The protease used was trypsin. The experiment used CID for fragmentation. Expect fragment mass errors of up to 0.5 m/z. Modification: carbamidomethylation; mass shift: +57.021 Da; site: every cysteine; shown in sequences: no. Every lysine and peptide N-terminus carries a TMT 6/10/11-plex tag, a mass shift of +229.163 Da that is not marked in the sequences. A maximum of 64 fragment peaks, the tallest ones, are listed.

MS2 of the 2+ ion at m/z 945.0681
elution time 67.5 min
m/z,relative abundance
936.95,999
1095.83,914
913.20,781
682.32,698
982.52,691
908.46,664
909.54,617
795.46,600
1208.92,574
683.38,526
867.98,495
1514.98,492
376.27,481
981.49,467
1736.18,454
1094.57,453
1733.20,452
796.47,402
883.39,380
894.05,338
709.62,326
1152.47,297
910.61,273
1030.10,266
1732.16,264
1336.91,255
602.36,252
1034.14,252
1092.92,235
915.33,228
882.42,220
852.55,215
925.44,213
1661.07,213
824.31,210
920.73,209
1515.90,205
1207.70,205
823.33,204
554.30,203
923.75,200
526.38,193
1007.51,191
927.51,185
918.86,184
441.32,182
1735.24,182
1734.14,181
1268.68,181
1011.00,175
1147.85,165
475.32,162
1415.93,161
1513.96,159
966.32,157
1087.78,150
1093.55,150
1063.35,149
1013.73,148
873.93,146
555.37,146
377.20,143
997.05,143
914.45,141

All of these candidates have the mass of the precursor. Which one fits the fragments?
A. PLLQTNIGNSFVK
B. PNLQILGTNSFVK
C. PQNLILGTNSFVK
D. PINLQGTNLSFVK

(B)

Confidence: secure, 99%
Peak labels:
| m/z | ion |
|---|---|
| 376.27 | y1 |
| 377.20 | y1 isotope |
| 441.32 | b2 |
| 475.32 | y2 |
| 526.38 | a3 |
| 554.30 | b3 |
| 682.32 | b4 |
| 795.46 | b5 |
| 823.33 | y5 |
| 908.46 | b6 |
| 936.95 | precursor-NH3²⁺ |
| 981.49 | y7 |
| 1094.57 | y8 |
| 1207.70 | y9 |